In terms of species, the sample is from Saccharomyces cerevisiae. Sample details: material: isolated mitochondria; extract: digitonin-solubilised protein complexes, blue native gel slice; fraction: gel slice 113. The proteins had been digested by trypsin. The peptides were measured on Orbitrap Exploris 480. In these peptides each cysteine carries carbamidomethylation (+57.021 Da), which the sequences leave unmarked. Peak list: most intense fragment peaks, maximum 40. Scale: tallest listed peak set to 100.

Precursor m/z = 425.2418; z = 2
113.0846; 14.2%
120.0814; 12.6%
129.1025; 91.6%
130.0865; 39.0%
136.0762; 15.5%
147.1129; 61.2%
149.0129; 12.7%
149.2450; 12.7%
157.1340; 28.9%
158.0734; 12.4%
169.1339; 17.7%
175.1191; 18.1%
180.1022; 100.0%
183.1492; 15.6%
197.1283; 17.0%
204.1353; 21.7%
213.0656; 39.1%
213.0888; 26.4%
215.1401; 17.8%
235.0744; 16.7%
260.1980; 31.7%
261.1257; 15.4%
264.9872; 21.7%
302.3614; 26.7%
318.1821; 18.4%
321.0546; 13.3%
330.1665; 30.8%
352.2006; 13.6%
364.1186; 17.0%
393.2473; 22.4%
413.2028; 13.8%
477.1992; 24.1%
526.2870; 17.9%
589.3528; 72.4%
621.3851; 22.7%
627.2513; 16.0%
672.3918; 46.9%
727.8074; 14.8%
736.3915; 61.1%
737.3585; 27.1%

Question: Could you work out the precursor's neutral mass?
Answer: 848.469 Da [(m/z − 1.00728) × 2].

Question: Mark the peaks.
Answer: 129.1025: y1-H2O | 589.3528: y5 | 147.1129: y1 | 736.3915: y6 | 672.3918: y6-CH4SO | 130.0865: y1-NH3 | 260.1980: y2 | 330.1665: SEI internal | 477.1992: b4 | 526.2870: b5-CH4SO | 197.1283: b2-CH4SO | 364.1186: M[+15.9949]SE internal | 261.1257: b2 | 413.2028: b4-CH4SO

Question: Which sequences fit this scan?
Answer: LM[+15.9949]SEIIK
Confidence in the match: 0.98

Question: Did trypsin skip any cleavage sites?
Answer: The peptide contains none.

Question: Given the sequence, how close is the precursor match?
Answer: m/z calculated: 425.2411. Resulting error: +1.5 ppm.

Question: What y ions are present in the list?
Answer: y1, y2, y5 and y6.